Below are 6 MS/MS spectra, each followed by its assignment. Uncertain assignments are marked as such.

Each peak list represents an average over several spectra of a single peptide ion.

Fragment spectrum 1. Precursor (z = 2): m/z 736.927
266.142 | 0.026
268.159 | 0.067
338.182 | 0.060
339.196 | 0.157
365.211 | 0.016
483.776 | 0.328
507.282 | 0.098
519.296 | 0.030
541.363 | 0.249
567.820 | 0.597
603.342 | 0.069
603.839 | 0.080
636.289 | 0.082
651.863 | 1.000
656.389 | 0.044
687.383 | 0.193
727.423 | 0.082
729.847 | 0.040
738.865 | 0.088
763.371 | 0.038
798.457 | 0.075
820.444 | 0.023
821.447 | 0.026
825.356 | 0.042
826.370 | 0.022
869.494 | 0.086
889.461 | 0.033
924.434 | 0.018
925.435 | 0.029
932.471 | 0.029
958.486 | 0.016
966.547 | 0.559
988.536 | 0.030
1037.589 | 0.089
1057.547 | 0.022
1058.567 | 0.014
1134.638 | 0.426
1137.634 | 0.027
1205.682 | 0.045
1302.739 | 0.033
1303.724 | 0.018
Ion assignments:
- y5, 541.36
- y6 +D, 656.39
- y7 +A, 727.42
- y8 +A, 798.46
- y9 +A, 869.49
- y10 +P, 966.55
- y10^2, 483.78
- y11 +A, 1037.59
- y11^2, 519.30
- y12 +P, 1134.64
- y12^2, 567.82
- y13 +A, 1205.68
- y13^2, 603.34
- y14 +P, 1302.74
- y14^2, 651.86
- y15^2 +A, 687.38
- b3 +VAP, 268.16
- b4 +A, 339.20
- b6 +PA, 507.28
- b11, 932.47
- int(PAP), 266.14
- y13^2+i, 603.84
- y14+i, 1303.72
Leading candidate: VAPAPAPAAADPVVVK (99%)
Elemental formula: C68H113N17O19
Calculated monoisotopic mass: 1471.8399 Da
Matched intensity: 87%

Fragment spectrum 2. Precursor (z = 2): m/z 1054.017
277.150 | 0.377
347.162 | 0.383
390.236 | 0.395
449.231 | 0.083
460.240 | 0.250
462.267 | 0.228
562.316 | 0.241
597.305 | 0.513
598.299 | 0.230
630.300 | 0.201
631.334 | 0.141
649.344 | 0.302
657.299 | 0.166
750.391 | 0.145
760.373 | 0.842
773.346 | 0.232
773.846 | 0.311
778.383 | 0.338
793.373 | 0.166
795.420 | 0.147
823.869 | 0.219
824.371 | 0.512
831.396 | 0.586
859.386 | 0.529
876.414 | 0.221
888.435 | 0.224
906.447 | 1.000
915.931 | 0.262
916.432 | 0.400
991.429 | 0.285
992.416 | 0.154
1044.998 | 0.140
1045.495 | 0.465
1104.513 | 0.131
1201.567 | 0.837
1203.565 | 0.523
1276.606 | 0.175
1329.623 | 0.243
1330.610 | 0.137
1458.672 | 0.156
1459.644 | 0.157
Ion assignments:
- y3 +GDR, 347.16
- y4 +L, 460.24
- y5 +H, 597.31
- y6 +Y, 760.37
- y7 +A, 831.40
- y8 +C(cam), 991.43
- y9 +L, 1104.51
- y10 +P, 1201.57
- y11 +Q, 1329.62
- y12 +E, 1458.67
- y13^2 +S, 773.35
- y14^2 +T, 823.87
- y15^2 +A, 859.39
- y16^2 +I, 915.93
- b2 +YL, 277.15
- b3 +I, 390.24
- b5 +AT, 562.32
- b6 +S, 649.34
- b7 +E, 778.38
- b8 +Q, 906.45
- b11 +PLC(cam), 1276.61
- b14^2 +AYH, 824.37
- b6-H2O, 631.33
- b8-H2O, 888.44
- b12-NH3, 1330.61
- a7, 750.39
- p-H2O^2, 1045.00
- p-NH3^2, 1045.50
- y5+i, 598.30
- y13^2+i, 773.85
- y16^2+i, 916.43
- y8+i, 992.42
Leading candidate: YLIATSEQPLC(cam)AYHLGDR (99%)
Elemental formula: C93H143N25O29S
Calculated monoisotopic mass: 2106.0204 Da
Matched intensity: 85%

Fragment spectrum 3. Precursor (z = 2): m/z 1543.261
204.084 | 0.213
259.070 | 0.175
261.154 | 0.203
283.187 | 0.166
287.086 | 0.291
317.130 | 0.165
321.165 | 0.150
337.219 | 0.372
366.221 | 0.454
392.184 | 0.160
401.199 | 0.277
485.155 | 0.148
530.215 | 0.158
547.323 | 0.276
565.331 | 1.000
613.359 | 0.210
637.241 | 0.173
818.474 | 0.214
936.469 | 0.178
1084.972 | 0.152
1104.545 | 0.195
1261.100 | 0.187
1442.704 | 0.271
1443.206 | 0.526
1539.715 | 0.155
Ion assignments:
- y2 +NK, 261.15
- y3 +M, 392.18
- y20^2, 1084.97
- y24^2, 1261.10
- y28^2, 1443.21
- b6, 565.33
- b9 +PGV, 818.47
- b6-H2O, 547.32
- int(AMN), 317.13
- int(PGVVFL), 613.36
Leading candidate: TVPPAVPGVVFLSGGQSEEEATQNLDAMNK (60%)

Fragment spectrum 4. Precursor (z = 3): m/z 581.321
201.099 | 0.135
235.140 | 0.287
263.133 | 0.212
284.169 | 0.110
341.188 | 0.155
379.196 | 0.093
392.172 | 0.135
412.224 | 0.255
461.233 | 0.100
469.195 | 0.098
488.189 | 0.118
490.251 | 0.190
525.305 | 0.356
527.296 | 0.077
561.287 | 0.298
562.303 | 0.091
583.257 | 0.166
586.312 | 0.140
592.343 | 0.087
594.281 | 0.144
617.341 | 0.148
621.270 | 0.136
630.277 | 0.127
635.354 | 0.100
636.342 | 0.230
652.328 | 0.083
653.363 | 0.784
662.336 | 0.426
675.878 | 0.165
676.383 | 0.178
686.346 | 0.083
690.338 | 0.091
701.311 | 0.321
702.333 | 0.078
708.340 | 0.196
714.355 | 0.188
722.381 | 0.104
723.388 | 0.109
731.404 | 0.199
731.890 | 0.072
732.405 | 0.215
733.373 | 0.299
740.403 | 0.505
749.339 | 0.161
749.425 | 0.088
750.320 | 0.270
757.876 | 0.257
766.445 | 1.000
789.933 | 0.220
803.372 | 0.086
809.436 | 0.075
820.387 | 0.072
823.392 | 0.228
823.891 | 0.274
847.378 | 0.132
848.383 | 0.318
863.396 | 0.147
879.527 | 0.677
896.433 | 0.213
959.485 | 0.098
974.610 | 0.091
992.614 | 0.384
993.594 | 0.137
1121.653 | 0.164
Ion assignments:
- y2 +HK, 284.17
- y3 +G, 341.19
- y4 +A, 412.22
- y5 +I, 525.31
- y6 +Q, 653.36
- y7 +L, 766.45
- y8 +L, 879.53
- y9 +L, 992.61
- y10 +Q(deam), 1121.65
- y12^2 +TQ, 675.88
- y13^2 +E, 740.40
- y14^2 +V, 789.93
- b2 +YV, 263.13
- b3 +E, 392.17
- b5 +TQ, 621.27
- b6 +Q(deam), 750.32
- b7 +L, 863.40
- y6-NH3, 636.34
- y7-NH3, 749.43
- y13-H2O^2, 731.40
- y13-NH3^2, 731.89
- a2, 235.14
- int(ETQQ(deam)), 488.19
- y12^2+i, 676.38
Leading candidate: YVETQQ(deam)LLLQIAGHK (90%); alternatively YVETQ(deam)QLLLQIAGHK (10%)
Elemental formula: C79H128N20O24
Calculated monoisotopic mass: 1740.9410 Da
Matched intensity: 52%

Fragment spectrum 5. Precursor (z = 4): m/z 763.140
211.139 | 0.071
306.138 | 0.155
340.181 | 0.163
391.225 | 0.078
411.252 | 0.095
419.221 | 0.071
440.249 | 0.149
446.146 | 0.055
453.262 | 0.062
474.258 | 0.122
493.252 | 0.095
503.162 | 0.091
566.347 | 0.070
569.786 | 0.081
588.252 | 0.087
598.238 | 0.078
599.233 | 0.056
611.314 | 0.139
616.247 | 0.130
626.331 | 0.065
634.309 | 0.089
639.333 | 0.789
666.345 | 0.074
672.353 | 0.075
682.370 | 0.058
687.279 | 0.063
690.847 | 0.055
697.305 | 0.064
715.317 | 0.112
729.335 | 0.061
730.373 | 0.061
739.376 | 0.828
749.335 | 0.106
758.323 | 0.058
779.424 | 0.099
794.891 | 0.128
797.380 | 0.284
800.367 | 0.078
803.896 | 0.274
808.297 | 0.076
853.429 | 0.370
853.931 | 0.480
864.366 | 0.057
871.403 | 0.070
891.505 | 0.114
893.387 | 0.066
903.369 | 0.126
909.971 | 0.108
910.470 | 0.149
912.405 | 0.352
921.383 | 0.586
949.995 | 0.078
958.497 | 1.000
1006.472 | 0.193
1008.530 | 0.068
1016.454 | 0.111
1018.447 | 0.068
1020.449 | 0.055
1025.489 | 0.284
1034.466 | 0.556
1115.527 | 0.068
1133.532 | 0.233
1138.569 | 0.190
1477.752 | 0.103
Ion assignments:
- y4, 474.26
- y5 +H, 611.31
- y7 +GE, 797.38
- y8 +D, 912.41
- y9 +L, 1025.49
- y10 +L, 1138.57
- y10^2, 569.79
- y11^2 +I, 626.33
- y12^2 +E, 690.85
- y13 +P, 1477.75
- y13^2, 739.38
- y13^3, 493.25
- y14^2 +E, 803.90
- y15^2 +V, 853.43
- y16^2 +I, 909.97
- y17^2 +P, 958.50
- y17^3, 639.33
- y18^3 +V, 672.35
- b3 +YAA, 306.14
- b4 +I, 419.22
- y13-H2O^2, 730.37
- y14-H2O^2, 794.89
- a4, 391.23
- int(PI), 211.14
- int(PEI), 340.18
- int(PEIL), 453.26
- int(PEILL), 566.35
- y15^2+i, 853.93
- y16^2+i, 910.47
Leading candidate: YAAISQ(deam)DN(deam)GLVPIVEPEILLDGEHGIER (99%)
Elemental formula: C135H213N33O47
Calculated monoisotopic mass: 3048.5292 Da
Matched intensity: 62%

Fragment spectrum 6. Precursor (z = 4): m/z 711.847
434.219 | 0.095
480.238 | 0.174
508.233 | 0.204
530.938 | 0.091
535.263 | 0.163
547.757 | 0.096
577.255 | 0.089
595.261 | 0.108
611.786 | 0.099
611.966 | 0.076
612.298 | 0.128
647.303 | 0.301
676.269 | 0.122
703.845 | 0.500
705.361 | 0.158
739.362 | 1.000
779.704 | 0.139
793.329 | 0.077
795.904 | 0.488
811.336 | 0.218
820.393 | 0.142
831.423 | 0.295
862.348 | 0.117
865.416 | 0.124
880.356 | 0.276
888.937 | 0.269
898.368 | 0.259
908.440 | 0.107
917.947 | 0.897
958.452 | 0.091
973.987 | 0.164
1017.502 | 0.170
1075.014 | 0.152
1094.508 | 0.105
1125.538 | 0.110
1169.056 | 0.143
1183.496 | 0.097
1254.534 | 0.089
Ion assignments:
- y4, 434.22
- y5 +T, 535.26
- y7 +AV, 705.36
- y8 +D, 820.39
- y10 +HH, 1094.51
- y10^2, 547.76
- y11^2 +Q, 611.79
- y12^2 +A, 647.30
- y13^2 +L, 703.85
- y14^2 +A, 739.36
- y15^2 +L, 795.90
- y15^3, 530.94
- y16^2 +A, 831.42
- y17^2 +D, 888.94
- y18^3 +G, 611.97
- y19^2 +L, 973.99
- y20^2 +S, 1017.50
- y21^2 +D, 1075.01
- y22^2 +T, 1125.54
- y23^2 +S, 1169.06
- y23^3, 779.70
- y26^3 +SGL, 865.42
- b5, 508.23
- b6 +S, 595.26
- b8 +TD, 811.34
- b9 +S, 898.37
- b12 +LGD, 1183.50
- b13 +A, 1254.53
- y18-H2O^2, 908.44
- b6-H2O, 577.26
- b8-H2O, 793.33
- b9-H2O, 880.36
- a5, 480.24
- y18^3+i, 612.30
Leading candidate: YSSGLSTDSLGDALALAQHHDAVTGTEK (99%)
Elemental formula: C120H190N34O46
Calculated monoisotopic mass: 2843.3573 Da
Matched intensity: 85%

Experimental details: Species sampled: Zea mays. Dissociation method: CID.